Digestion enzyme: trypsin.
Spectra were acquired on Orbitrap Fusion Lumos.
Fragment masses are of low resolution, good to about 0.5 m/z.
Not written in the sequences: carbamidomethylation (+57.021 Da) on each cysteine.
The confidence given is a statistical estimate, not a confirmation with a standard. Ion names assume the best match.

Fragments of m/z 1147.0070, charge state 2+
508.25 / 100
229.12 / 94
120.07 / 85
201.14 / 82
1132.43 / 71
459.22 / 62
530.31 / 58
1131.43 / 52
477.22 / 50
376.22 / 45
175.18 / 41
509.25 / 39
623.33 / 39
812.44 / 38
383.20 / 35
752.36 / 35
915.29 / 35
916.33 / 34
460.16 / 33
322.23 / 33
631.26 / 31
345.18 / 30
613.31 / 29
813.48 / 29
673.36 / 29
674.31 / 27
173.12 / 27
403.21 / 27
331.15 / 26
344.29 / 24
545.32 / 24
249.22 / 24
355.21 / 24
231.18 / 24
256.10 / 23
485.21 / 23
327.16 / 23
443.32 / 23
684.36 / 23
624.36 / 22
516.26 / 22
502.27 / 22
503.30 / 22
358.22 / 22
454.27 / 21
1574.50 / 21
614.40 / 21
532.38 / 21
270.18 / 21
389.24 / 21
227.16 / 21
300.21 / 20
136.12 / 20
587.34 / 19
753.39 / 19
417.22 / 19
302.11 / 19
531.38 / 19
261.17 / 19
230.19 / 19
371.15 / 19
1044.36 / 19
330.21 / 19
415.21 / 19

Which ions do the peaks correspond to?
{"175.18": "y1", "322.23": "y2", "508.25": "y3", "623.33": "y4", "752.36": "y5", "915.29": "y6", "1044.36": "y7", "1131.43": "y8", "229.12": "b2", "376.22": "b3", "477.22": "b4", "358.22": "b3-H2O", "459.22": "b4-H2O", "530.31": "b5-H2O", "631.26": "b6-H2O", "201.14": "a2", "120.07": "immonium F", "136.12": "immonium Y", "509.25": "y3 isotope", "531.38": "b5-H2O isotope", "753.39": "y5 isotope"}

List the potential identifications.
DLFTATAGDNGVSEYEDWFR
Match confidence: 0.99